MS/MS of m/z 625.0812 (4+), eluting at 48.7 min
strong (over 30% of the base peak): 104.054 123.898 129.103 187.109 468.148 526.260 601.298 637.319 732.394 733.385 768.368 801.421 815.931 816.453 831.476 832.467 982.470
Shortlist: {"DKIFDLVVEKQSIDVMDDFLK": 0.90}
Formula: C113H181N25O36S
Calculated monoisotopic mass: 2496.2822 Da
Precursor mass error: +5.4 ppm
Bond coverage: 6 of 20
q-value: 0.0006
Source protein: Uncharacterized protein (SAMN02745219_03056, A0A1M6L4V5)
Residues: 74-94
Peak assignments: 104.054 -> Imm-M, 129.103 -> y1-H2O, 601.298 -> b5-H2O, 637.319 -> y5, 732.394 -> b6, 768.368 -> y6, 815.931 -> b14 2+, 831.476 -> b7, 982.470 -> y8

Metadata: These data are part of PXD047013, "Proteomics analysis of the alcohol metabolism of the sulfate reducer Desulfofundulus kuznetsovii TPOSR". The sample was obtained from Desulfofundulus sp. TPOSR. The digesting enzyme was trypsin. Instrument and fragmentation method: Orbitrap Exploris 480, HCD.